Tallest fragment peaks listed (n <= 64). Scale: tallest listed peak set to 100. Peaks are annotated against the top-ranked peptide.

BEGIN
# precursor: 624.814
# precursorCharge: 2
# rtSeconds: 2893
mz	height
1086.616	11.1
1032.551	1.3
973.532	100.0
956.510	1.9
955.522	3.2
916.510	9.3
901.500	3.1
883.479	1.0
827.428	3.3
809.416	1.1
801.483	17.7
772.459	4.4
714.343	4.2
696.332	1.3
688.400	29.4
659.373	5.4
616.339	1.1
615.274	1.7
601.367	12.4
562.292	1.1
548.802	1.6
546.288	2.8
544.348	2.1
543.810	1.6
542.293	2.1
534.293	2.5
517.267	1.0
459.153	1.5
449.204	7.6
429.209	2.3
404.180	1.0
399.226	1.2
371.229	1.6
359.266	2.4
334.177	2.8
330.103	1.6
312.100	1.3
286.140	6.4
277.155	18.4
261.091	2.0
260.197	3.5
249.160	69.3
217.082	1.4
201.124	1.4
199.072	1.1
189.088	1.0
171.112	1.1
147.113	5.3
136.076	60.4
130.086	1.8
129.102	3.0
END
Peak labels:
y1 147.113
y5 546.288
y6 659.373
y7 772.459
y8 901.500
b2 217.082
y1-H2O 129.102
y1-NH3 130.086
b2-H2O 199.072
b4-H2O 459.153
a2 189.088
Candidate peptides:
* ESMELLDNAVK (90%)
Formula: C52H89N13O20S; Intensity explained: 7%; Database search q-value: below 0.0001; Species: Mus musculus; Neutral mass: 1247.613 Da
Likely co-fragmented peptide: YLGDLSGGQVLK/2 at m/z 625.35, with y2 260.197, b2 277.155, b3 334.177, y3 359.266, b4 449.204, y5 544.348, b5 562.292, y6 601.367, y7 688.400, y8 801.483, y9 916.510, y10 973.532, y11 1086.616

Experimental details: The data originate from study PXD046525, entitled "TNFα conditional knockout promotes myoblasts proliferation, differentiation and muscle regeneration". The biological source of the sample is Mus musculus. Conditions of this sample: material: primary myoblasts; genotype: floxed control (Tnf flox); time: 2 days differentiation; extract: cytoplasmic protein fraction. Digestion of the proteins employed trypsin. Fragment spectra were generated by HCD and measured on Orbitrap Exploris 480.